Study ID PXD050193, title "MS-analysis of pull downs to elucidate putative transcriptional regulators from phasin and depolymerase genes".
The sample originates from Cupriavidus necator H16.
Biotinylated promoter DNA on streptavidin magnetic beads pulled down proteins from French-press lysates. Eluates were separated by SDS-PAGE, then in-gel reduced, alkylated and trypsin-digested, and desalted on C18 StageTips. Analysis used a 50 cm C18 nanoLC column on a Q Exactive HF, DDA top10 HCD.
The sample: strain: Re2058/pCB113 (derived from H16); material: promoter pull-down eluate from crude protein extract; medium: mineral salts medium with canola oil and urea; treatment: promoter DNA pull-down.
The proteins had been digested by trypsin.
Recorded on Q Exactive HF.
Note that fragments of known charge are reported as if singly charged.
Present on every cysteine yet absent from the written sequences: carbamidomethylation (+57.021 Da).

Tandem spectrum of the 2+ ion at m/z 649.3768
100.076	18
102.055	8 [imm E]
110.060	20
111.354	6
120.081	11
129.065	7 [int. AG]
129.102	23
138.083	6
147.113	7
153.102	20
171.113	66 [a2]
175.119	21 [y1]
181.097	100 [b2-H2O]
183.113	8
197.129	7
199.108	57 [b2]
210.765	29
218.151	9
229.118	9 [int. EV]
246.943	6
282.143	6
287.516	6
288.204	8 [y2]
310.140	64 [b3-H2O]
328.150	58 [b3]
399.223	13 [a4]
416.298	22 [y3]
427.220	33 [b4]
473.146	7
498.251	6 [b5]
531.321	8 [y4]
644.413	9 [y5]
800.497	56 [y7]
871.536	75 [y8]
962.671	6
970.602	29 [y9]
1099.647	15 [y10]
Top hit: [Delta:H(2)C(2)]-ATEVAGVIDKIR
P(correct): 0.85
Modifications: an acetaldehyde adduct on the N-terminus
Monoisotopic mass: 1296.7402 Da
Bonds covered: 9 of 11
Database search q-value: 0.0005
Source protein: H-NS histone family protein (H16_B2256, Q0JYY6)
Position in protein: 23-34
Species: Cupriavidus necator